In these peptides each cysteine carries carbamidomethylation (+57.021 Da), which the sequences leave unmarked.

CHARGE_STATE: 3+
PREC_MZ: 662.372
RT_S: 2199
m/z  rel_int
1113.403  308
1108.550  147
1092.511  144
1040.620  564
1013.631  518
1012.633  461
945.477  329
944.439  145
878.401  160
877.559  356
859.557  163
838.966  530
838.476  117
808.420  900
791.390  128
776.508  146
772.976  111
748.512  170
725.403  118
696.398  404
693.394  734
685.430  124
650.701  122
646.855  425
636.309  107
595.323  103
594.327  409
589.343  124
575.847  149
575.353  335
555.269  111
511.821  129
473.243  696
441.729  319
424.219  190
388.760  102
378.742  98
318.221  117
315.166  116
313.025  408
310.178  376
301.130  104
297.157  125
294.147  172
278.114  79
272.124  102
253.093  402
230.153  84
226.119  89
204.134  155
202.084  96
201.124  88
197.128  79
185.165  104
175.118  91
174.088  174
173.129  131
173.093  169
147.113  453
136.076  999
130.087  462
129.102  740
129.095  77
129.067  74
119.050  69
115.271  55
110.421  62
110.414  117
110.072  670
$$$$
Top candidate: PKRPAILTYHDVGLNYK
Confidence in the match: 99%
Close rivals: -
PTMs: none; Chemical formula: C92H145N25O24; Monoisotopic mass: 1984.0894 Da; Matched intensity: 66%; Backbone bonds with an ion: 9 of 16; Protein match: Protein NDRG2 (NDRG2, Q9UN36); Species: Homo sapiens; Observed mass: 1984.094 Da; Residues the ladder does not order: P1-L7, G13-L14
Peak identities: 147.113 -> y1 | 310.178 -> y2 | 424.219 -> y3 | 594.327 -> y5 | 693.394 -> y6 | 808.420 -> y7 | 945.477 -> y8 | 473.243 -> y8++ | 1108.550 -> y9 | 776.508 -> b7 | 388.760 -> b7++ | 877.559 -> b8 | 1040.620 -> b9 | 589.343 -> b10++ | 646.855 -> b11++ | 696.398 -> b12++ | 838.476 -> b15++ | 129.102 -> y1-H2O | 130.087 -> y1-NH3 | 791.390 -> y7-NH3 | 859.557 -> b8-H2O | 511.821 -> b9-H2O++ | 1012.633 -> a9 | 253.093 -> internal HD | 272.124 -> internal DVG | 278.114 -> internal NY | 301.130 -> internal YH | 110.072 -> H immonium | 136.076 -> Y immonium | 1013.631 -> a9 M+1

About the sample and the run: The sample was obtained from Homo sapiens. Proteolytic enzyme: trypsin. Fragmentation | HCD.